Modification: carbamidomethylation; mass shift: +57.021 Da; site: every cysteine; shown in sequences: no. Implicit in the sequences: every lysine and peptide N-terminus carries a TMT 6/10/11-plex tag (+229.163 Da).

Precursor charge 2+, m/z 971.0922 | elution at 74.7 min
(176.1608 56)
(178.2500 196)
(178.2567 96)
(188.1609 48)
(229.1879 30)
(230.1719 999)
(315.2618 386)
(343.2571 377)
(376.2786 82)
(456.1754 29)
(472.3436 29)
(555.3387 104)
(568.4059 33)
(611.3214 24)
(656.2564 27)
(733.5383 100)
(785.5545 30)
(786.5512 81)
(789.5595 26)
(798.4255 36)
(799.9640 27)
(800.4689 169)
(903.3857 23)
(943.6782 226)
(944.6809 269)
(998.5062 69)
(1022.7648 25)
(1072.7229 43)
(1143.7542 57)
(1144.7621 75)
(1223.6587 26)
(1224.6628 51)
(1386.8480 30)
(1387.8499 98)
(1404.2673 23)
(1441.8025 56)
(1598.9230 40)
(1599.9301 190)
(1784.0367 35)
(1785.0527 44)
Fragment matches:
230.1719 cleaved tag
315.2618 a1
343.2571 b1
944.6809 y4 iso1
943.6782 y4
555.3387 b3
733.5383 y2
376.2786 y1
1144.7621 y6 iso1
998.5062 b7
1143.7542 y6
1072.7229 y5
1598.9230 y10
798.4255 b5
568.4059 int(PIK)
1386.8480 y8
456.1754 int(PDNE)
656.2564 int(PDNEAE)
799.9640 y10++
Shortlist: {"IPDNEAEPIKK": "99%"}
Monoisotopic mass: 1940.1551 Da
Mass error: +7.6 ppm
Share of listed intensity explained: 69%
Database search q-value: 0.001
Source protein: Chaperone protein DnaK (dnaK, B8FUN4)
Protein's organism: Desulfitobacterium hafniense
Observed mass: 1940.170 Da
Order taken from the database: P2-D3, N4-E5, P8-I9

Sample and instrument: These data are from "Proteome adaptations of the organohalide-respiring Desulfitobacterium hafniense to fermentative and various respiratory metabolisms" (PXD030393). This one is from Desulfitobacterium hafniense DCB-2. Sample details: strain: DCB-2; material: cells; extract: OFF-Gel peptide fraction; fraction: 03. The proteins underwent trypsin digestion. Spectra were recorded on Orbitrap Fusion Lumos using HCD fragmentation.